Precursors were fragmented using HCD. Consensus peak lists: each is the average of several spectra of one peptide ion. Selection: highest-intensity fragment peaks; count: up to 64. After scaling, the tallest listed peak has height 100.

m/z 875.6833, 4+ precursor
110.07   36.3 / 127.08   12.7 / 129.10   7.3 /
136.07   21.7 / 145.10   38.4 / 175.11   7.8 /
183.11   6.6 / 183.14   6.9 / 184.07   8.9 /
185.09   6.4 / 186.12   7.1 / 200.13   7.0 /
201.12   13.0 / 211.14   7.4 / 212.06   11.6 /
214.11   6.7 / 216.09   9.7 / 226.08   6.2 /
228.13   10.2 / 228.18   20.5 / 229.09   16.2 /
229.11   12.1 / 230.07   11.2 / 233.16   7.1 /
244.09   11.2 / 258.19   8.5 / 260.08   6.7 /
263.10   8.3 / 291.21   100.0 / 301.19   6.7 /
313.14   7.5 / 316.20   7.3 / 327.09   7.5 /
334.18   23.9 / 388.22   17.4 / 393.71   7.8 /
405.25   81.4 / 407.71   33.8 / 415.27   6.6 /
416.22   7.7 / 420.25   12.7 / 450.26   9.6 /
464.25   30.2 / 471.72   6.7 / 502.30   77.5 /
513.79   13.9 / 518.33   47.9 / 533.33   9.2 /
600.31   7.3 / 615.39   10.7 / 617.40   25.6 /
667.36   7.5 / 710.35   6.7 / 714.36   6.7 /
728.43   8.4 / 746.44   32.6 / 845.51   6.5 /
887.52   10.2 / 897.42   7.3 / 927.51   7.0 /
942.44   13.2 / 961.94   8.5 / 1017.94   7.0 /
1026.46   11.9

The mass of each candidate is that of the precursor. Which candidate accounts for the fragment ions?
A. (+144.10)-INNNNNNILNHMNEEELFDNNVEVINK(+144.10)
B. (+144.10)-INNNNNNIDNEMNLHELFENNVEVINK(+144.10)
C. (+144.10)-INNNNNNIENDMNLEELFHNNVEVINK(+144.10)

(+144.10)-INNNNNNILNHMNEEELFDNNVEVINK(+144.10) (A). b and y ions matched: 14 for A, 10 for B and 10 for C.

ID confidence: very strong, 99%
Identified fragments: 291.21 = y1 +K(+144.10); 405.25 = y2 +N; 518.33 = y3 +I; 617.40 = y4 +V; 746.44 = y5 +E; 845.51 = y6 +V; 258.19 = b1 +(+144.10)-I; 600.31 = b4 +NNN; 714.36 = b5 +N; 942.44 = b7 +NN; 710.35 = b11^2+; 897.42 = b14^2+ +MNE; 961.94 = b15^2+ +E; 1026.46 = b16^2+ +E; 388.22 = y2-NH3; 728.43 = y5-H2O; 1017.94 = b16-NH3^2+; 186.12 = int(NV-CO); 200.13 = int(NI-CO); 201.12 = int(VE-CO); 214.11 = int(NV); 216.09 = int(NE-CO); 226.08 = int(NE-H2O); 228.13 = int(NI); 229.09 = int(NN); 229.11 = int(VE); 230.07 = int(DN); 244.09 = int(NE); 263.10 = int(FD); 110.07 = H immonium; 145.10 = tag ion